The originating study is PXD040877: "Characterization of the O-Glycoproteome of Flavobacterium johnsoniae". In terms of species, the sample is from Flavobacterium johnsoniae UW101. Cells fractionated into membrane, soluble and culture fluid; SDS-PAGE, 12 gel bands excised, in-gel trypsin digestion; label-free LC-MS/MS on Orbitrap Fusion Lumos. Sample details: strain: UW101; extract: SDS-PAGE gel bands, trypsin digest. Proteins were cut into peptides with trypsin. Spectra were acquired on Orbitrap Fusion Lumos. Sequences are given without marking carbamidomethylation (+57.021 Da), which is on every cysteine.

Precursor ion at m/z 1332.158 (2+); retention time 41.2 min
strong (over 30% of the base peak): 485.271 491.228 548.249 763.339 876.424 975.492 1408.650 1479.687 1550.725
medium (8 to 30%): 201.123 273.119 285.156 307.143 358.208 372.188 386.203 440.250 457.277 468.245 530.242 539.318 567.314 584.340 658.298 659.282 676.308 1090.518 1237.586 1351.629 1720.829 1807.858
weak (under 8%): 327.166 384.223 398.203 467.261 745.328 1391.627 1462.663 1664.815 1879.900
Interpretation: VTGNIVNSASGLAAGNFDVLSQGPSCK (99%)
Modified residues: only the fixed ones
Monoisotopic mass: 2662.3021 Da
Explained intensity: 92%
Cleavages seen: 19 of 26
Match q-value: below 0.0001
Source protein: Conserved repeat domain protein (Fjoh_2687, A5FGF2)
Location: 769-795
Species: Flavobacterium johnsoniae
Order taken from the database: V1-T2, G3-N4, N7-A9, G11-L12, P24-S25, C26-K27
Peaks accounted for: b2 (201.123), internal TGN (273.119), internal GNI (285.156), y2 (307.143), b4 (372.188), internal GNIV (384.223), internal TGNI (386.203), a5 (457.277), b5-H2O (467.261), b5-NH3 (468.245), b5 (485.271), y4 (491.228), y5-H2O (530.242), y5 (548.249), b6-NH3 (567.314), b6 (584.340), y6-H2O (658.298), y6-NH3 (659.282), y6 (676.308), y7-H2O (745.328), y7 (763.339), y8 (876.424), y9 (975.492), y10 (1090.518), y11 (1237.586), y12 (1351.629), y13-NH3 (1391.627), y13 (1408.650), y14-NH3 (1462.663), y14 (1479.687), y15 (1550.725), y17 (1720.829), y18 (1807.858)